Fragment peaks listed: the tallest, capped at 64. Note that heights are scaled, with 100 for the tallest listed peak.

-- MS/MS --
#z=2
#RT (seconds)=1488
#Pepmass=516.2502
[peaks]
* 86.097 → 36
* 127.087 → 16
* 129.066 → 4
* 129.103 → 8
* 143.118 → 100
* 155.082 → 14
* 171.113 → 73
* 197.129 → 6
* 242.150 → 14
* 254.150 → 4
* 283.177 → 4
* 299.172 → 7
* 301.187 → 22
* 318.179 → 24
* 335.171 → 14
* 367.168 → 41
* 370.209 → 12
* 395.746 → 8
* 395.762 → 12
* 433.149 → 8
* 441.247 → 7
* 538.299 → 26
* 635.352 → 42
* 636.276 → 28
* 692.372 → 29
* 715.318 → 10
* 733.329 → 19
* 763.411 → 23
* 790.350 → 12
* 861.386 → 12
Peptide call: GLAGPPAS[+79.9663]PGK
Match confidence: 99%
Modifications: phosphorylation on S8 | Formula: C42H71N12O16P | Calculated mass: 1030.4849 Da | Share of listed intensity explained: 93% | Bonds covered: 5 of 10 | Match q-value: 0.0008 | From protein: NHS-like protein 3 (NHSL3, Q9P206) | Location: 538-548 | Species: Homo sapiens | Measured neutral mass: 1030.486 Da
What each peak is: 86.10 is L/I immonium, 127.09 is int. GP-CO, 129.07 is int. AG, 129.10 is y1-H2O, 143.12 is a2, 155.08 is int. GP, 171.11 is b2, 242.15 is b3, 283.18 is y3-H2O, 299.17 is b4, 301.19 is y3, 318.18 is y7-H3PO4++, 367.17 is y7++, 370.21 is y4-H3PO4, 433.15 is int. PPAS[+79.9663], 441.25 is y5-H3PO4, 538.30 is y6-H3PO4, 635.35 is y7-H3PO4, 636.28 is y6, 692.37 is y8-H3PO4, 715.32 is y7-H2O, 733.33 is y7, 763.41 is y9-H3PO4, 790.35 is y8, 861.39 is y9

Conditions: Taxon: Homo sapiens. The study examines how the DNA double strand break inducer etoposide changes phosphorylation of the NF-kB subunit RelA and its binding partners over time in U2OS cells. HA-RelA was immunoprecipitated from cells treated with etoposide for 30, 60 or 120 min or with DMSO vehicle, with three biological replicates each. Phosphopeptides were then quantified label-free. HA-RelA U2OS lysates; anti-HA magnetic bead IP, RapiGest elution, trypsin digestion, TiO2 phosphopeptide enrichment; nanoLC C18 80 min gradient on Q Exactive HF, DDA top 10. Sample details: strain: U2OS; material: cells; genotype: stable HA-RelA expression; treatment: vehicle (DMSO); dose: 0.1% DMSO; time: 120 min; medium: DMEM with 10% FBS; extract: anti-HA RelA immunoprecipitation, TiO2 phosphopeptide enrichment. Proteins were cut into peptides with trypsin. MS2 spectra: HCD, acquired on Q Exactive HF.